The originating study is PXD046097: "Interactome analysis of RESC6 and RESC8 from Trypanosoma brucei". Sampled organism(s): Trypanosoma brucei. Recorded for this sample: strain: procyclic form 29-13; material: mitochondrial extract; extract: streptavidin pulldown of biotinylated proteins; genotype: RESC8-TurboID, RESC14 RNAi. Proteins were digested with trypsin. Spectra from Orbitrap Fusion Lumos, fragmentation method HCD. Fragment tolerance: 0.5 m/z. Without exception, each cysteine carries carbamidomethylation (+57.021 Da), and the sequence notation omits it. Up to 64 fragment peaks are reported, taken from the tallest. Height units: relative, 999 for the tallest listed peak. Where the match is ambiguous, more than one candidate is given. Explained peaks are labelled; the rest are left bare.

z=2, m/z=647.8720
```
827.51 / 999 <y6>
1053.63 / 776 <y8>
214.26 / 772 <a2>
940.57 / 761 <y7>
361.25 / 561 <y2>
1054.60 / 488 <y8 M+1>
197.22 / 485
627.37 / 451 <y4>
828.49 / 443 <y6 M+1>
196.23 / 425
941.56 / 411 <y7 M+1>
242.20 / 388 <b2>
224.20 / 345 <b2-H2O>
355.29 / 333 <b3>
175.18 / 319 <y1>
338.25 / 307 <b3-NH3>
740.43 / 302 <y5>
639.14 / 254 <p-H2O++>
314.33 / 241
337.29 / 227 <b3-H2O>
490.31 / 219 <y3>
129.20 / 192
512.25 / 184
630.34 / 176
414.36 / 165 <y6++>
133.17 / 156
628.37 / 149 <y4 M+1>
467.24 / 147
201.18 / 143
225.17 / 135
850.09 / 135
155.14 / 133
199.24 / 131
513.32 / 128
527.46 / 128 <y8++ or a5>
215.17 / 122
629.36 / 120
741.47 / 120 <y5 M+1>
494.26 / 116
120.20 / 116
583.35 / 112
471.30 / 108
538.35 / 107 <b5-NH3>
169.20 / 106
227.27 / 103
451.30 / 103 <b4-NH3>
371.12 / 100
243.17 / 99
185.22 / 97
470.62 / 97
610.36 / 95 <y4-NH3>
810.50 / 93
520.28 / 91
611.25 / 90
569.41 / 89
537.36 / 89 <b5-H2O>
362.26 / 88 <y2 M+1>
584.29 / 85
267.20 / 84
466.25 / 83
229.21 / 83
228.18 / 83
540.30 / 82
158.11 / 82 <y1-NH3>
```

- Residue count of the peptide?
  10 residues.

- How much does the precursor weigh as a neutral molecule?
  Taking the proton mass 1.00728 off the m/z and then multiplying by 2 gives 1293.729 Da.

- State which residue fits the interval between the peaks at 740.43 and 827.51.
  The difference is 87.08, which corresponds to serine (S), residue mass 87.03.

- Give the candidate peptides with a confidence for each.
  QLLLSLHEWR
Confidence in the match: 99%